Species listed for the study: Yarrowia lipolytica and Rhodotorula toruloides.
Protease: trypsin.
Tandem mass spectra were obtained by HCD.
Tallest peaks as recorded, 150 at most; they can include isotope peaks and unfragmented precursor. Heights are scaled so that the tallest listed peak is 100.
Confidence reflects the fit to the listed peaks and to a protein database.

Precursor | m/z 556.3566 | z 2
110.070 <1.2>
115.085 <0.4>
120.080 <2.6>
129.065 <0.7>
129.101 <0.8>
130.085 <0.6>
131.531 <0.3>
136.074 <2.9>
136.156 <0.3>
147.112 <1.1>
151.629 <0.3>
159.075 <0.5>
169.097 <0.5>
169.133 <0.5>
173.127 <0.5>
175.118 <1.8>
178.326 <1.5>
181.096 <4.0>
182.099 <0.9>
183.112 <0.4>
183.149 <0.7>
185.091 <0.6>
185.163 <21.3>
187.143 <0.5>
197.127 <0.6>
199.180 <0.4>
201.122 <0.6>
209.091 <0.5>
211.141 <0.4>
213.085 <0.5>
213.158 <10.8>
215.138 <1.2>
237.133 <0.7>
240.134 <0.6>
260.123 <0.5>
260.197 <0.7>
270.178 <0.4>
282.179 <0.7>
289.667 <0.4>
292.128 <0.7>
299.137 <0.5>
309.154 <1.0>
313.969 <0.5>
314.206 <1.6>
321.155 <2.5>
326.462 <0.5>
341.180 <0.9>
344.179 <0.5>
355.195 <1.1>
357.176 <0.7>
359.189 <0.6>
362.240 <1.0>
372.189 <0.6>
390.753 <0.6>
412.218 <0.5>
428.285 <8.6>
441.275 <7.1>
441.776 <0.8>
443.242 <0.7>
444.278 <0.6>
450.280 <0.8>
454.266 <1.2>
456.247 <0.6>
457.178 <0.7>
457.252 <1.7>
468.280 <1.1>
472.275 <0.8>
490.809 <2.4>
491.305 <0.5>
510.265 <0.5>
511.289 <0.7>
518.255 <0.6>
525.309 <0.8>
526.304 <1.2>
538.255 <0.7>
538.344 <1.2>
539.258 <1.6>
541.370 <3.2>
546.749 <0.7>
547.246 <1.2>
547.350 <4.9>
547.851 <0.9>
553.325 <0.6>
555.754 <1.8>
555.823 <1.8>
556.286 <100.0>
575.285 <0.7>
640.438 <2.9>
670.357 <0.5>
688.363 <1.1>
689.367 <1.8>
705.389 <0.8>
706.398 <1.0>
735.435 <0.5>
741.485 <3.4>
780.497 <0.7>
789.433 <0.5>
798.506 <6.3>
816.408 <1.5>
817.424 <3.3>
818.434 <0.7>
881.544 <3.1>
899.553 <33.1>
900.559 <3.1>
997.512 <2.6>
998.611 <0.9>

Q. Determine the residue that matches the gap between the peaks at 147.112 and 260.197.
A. Between the peaks lies a gap of 113.085, matching leucine or isoleucine (L/I), for which the residue mass is 113.084.

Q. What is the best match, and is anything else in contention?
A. LVTGTVLPALK
Probability: 99%
Could also be: none

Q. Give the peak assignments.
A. 899.55 y9+, 185.16 a2+, 213.16 b2+, 428.29 y4+, 441.28 y9-H2O++, 798.51 y8+, 547.35 precursor-H2O++, 741.49 y7+, 541.37 y5+, 881.54 y9-H2O+, 900.56 y9+ M+1, 640.44 y6+, 490.81 y10-H2O++, 314.21 b3+, 454.27 b5-H2O+, 147.11 y1+, 362.24 y7-H2O++, 547.85 precursor-H2O++ M+1, 450.28 y9++, 472.28 b5+, 129.10 y1-H2O+, 441.78 y9-H2O++ M+1, 282.18 int. LPA, 780.50 y8-H2O+, 183.15 int. LP-CO, 260.20 y2+, 390.75 y8-H2O++, 359.19 int. VTGT, 130.09 y1-NH3+, 444.28 a5+, 201.12 int. VT, 159.08 int. TG, 173.13 int. VT-CO, 169.10 int. PA, 260.12 int. TGT, 211.14 int. LP, 183.11 int. VT-H2O